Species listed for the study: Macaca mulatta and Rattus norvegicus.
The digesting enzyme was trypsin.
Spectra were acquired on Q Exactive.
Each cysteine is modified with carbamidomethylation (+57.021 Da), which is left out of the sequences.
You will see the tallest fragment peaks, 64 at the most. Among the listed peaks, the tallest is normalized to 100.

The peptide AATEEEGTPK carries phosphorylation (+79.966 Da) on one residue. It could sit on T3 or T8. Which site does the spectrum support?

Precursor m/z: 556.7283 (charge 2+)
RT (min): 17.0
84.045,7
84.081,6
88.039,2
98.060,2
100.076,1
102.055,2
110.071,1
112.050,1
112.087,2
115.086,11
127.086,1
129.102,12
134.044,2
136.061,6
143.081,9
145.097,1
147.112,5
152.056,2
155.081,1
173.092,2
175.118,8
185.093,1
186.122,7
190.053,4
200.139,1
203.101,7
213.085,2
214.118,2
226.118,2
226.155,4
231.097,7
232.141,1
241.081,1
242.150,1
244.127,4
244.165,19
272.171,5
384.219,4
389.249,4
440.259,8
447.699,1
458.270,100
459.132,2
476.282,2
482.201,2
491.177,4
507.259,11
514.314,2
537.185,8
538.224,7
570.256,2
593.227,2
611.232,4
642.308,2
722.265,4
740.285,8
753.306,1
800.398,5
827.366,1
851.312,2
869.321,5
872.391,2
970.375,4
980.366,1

b3 at 244.127, y6 at 740.285 and y7 at 869.321 can be matched with the modification on T8, but not with it on T3. Modified at T8: AATEEEGT[+79.9663]PK.

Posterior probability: 99%
Fragment assignments:
* 147.112 = y1
* 244.165 = y2
* 482.201 = y4
* 611.232 = y5
* 740.285 = y6
* 869.321 = y7
* 970.375 = y8
* 143.081 = b2
* 244.127 = b3
* 129.102 = y1-H2O
* 226.155 = y2-H2O
* 384.219 = y4-H3PO4
* 593.227 = y5-H2O
* 642.308 = y6-H3PO4
* 722.265 = y6-H2O
* 851.312 = y7-H2O
* 872.391 = y8-H3PO4
* 226.118 = b3-H2O
* 115.086 = a2
* 84.045 = Imm-E-H2O
* 84.081 = Imm-K-NH3
* 102.055 = Imm-E